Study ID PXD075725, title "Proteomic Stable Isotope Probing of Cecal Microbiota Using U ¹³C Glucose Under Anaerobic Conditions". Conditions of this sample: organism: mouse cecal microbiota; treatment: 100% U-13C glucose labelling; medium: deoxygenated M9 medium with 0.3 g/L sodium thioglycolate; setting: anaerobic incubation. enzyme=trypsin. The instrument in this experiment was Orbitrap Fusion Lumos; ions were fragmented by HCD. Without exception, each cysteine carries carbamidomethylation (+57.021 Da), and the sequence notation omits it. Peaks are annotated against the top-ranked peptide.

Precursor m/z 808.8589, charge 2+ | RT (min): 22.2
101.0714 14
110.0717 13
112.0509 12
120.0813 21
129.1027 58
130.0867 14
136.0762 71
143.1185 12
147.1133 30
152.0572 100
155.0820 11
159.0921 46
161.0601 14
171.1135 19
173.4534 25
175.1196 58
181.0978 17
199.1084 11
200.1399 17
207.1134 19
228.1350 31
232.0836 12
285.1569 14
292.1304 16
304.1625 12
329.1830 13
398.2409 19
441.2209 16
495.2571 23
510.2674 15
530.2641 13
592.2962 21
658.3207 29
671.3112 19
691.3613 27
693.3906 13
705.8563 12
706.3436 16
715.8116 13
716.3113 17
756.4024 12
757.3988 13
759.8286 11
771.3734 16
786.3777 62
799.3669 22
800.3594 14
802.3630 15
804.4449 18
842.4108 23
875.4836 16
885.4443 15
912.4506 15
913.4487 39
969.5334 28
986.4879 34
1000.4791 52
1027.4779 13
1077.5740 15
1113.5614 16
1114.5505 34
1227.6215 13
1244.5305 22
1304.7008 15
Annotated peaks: 101.07 [immonium Q], 110.07 [immonium H], 159.09 [immonium W], 175.12 [y1], 304.16 [y2], 441.22 [y3], 671.31 [y5], 715.81 [y11++], 716.31 [y11++ iso1], 799.37 [y6], 800.36 [prec-NH3++], 912.45 [y7], 1027.48 [y8], 1244.53 [y10]
Peptide call: VSWGCDLQTEHER
Estimated confidence: 99%
PTMs: only the fixed ones | Elemental formula: C67H101N21O24S | Calculated mass: 1615.7049 Da | Cleavages seen: 9 of 12 | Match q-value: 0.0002 | Neutral mass: 1615.703 Da | Order taken from the database: V1-S2, G4-C5, T9-E10